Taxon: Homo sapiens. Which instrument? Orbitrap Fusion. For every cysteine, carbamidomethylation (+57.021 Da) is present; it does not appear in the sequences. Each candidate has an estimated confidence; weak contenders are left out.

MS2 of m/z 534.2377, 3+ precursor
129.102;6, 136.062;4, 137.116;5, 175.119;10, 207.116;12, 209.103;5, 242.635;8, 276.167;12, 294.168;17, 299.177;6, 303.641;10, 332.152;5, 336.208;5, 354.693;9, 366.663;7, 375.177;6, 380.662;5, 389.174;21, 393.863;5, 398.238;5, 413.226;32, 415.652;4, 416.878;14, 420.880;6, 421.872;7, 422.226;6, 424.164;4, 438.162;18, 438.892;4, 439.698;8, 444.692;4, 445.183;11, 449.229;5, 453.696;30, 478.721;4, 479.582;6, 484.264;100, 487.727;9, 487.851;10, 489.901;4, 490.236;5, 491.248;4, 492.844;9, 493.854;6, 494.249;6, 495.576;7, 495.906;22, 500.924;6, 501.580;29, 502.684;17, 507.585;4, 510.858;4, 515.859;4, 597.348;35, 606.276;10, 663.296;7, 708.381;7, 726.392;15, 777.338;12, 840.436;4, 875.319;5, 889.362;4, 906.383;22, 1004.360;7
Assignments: y1 175.119 | y2 276.167 | y3 413.226 | y3²⁺ 207.116 | y4 484.264 | y4²⁺ 242.635 | y5 597.348 | y5²⁺ 299.177 | y6 726.392 | y7 840.436 | y8²⁺ 449.229 | b2 294.168 | b3 422.226 | b7 875.319 | b7²⁺ 438.162 | b8 1004.360 | b8²⁺ 502.684 | y6-H2O 708.381 | y6-H2O²⁺ 354.693 | b4-H3PO4 491.248 | b5-H3PO4 606.276 | b5-H3PO4²⁺ 303.641 | b6-H3PO4²⁺ 332.152 | b7-H3PO4 777.338 | b7-H3PO4²⁺ 389.174 | b8-H3PO4 906.383 | b8-H3PO4²⁺ 453.696 | prec-H3PO4³⁺ 501.580 | int AH 209.103
Matches:
1. RHQS[Phospho]DGNEIAHTR, almost certain, 99%
PTMs: phosphorylation on S4
Formula: C60H98N25O25P
Calculated mass: 1599.6903 Da
Intensity explained: 68%
Bond coverage: 10 of 12
Organism: Homo sapiens
Measured neutral mass: 1599.691 Da